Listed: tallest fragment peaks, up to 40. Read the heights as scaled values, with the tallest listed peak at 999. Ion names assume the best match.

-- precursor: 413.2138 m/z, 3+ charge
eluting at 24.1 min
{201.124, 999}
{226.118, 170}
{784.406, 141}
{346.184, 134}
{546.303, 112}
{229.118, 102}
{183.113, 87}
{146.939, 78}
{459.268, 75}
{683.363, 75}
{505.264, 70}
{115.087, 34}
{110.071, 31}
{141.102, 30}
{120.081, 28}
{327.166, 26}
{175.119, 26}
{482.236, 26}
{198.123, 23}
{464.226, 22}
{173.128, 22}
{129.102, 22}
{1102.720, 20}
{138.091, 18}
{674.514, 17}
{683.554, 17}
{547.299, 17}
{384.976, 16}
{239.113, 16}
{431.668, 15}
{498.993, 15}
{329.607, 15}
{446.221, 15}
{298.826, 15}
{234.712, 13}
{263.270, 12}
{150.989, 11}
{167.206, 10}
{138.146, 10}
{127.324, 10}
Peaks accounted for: y_1 at 175.119; y_3 at 346.184; y_4 at 459.268; y_5 at 546.303; y_6 at 683.363; y_7 at 784.406; y_9^2 at 505.264; b_2 at 229.118; a_2 at 201.124; internal-PQ-CO at 198.123; internal-PQ at 226.118; internal-TH at 239.113; internal-PQT at 327.166; internal-PQTH at 464.226; imm(H) at 110.071
Match: DLPQTHSLGNR
Conf.: 99%
Molecular formula: C51H84N18O18
Cleavages seen: 7 of 10
Neutral mass: 1236.620 Da

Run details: Source organism: Homo sapiens. Precursors were fragmented using HCD.